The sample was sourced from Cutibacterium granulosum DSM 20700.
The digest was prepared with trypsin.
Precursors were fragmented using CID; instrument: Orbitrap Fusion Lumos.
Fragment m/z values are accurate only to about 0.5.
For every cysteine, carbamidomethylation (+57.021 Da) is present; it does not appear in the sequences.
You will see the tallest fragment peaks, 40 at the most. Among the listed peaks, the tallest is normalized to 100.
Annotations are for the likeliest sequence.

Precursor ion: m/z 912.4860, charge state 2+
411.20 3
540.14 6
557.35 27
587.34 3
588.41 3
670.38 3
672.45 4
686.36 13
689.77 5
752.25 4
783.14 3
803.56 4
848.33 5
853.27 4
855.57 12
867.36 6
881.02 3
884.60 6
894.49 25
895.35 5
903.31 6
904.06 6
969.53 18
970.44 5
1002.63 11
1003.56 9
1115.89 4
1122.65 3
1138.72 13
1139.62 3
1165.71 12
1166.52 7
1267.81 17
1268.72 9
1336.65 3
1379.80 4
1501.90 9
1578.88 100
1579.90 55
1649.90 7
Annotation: 557.35 (y5) | 686.36 (y6) | 969.53 (y9) | 855.57 (b9) | 1138.72 (b12) | 1267.81 (b13) | 1578.88 (b16) | 1649.90 (b17) | 1165.71 (y11-NH3) | 1379.80 (y13-NH3) | 970.44 (y9 13C) | 1139.62 (b12 13C) | 1166.52 (y11-NH3 13C) | 1268.72 (b13 13C) | 1579.90 (b16 13C)
Proposed peptide: SGLAVTIGRPGEEPVDAR 0.90
Elemental formula: C77H130N24O27; Mass error: +2.0 ppm; Matched intensity: 68%; Bonds covered: 5 of 17; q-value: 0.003; Neutral mass: 1822.957 Da